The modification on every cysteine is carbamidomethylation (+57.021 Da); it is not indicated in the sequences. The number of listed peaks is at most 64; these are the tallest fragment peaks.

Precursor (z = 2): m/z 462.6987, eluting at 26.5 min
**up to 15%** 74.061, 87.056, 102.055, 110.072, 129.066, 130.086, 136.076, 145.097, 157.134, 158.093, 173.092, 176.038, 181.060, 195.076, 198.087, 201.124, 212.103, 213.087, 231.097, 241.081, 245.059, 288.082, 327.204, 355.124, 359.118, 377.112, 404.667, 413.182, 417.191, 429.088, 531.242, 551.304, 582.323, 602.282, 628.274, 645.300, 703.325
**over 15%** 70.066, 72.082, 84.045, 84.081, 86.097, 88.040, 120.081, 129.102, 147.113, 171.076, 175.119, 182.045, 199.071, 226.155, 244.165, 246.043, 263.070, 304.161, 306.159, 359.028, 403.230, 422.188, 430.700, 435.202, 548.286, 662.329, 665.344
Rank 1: DM(+15.99)NLEMR
ID confidence: very strong, 99%
PTMs: oxidation on M2
Mass error: -1.3 ppm
Explained intensity: 37%
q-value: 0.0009
Precursor neutral mass: 923.383 Da
Marked peaks:
- 175.119: y1
- 306.159: y2
- 435.202: y3
- 548.286: y4
- 662.329: y5
- 263.070: b2
- 377.112: b3
- 158.093: y1-NH3
- 417.191: y3-H2O
- 645.300: y5-NH3
- 199.071: b2-CH4SO
- 245.059: b2-H2O
- 88.040: a1
- 430.700: p-CH4SO++
- 84.045: imm. E-H2O
- 86.097: imm. L/I
- 87.056: imm. N
- 102.055: imm. E

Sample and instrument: The sample was taken from Methylocystis hydrogenophila. The sample: strain: SC2; material: cells. Proteins were digested with trypsin. What were the spectra measured on? Q Exactive.